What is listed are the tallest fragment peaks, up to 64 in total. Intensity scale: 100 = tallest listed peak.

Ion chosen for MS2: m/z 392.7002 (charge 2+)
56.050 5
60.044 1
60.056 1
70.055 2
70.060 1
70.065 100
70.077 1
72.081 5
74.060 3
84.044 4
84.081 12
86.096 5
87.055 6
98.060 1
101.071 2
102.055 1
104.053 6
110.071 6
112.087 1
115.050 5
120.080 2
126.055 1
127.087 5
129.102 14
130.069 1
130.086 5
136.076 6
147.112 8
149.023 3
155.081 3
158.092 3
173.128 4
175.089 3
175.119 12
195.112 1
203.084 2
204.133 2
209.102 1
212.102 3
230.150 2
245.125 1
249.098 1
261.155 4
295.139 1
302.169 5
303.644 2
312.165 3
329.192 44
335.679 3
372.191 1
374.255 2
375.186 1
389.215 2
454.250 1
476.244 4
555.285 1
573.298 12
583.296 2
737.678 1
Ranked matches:
1. GGPPSQGGK 99%
PTMs: none
Chemical formula: C32H53N11O12
From protein: Ribosome biogenesis regulatory protein homolog (RRS1, Q15050)
Protein positions: 325-333
Protein's organism: Homo sapiens
Peak assignments: 70.065 immonium P, 129.102 y1-H2O, 84.081 immonium K-NH3, 573.298 y6, 147.112 y1, 87.055 a2, 115.050 b2, 130.086 y1-NH3, 127.087 GP-CO internal, 476.244 y5, 261.155 y3, 84.044 immonium Q-NH3, 335.679 y7 2+, 155.081 GP internal, 212.102 b3, 389.215 y4, 101.071 immonium Q, 204.133 y2, 60.044 immonium S, 555.285 y6-H2O, 195.112 y4 2+, 372.191 y4-NH3

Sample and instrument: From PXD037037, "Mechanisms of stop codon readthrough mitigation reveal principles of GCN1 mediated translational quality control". Species listed for the study: Caenorhabditis elegans and Homo sapiens. The proteins underwent trypsin digestion. Instrument and fragmentation method: Q Exactive HF, HCD.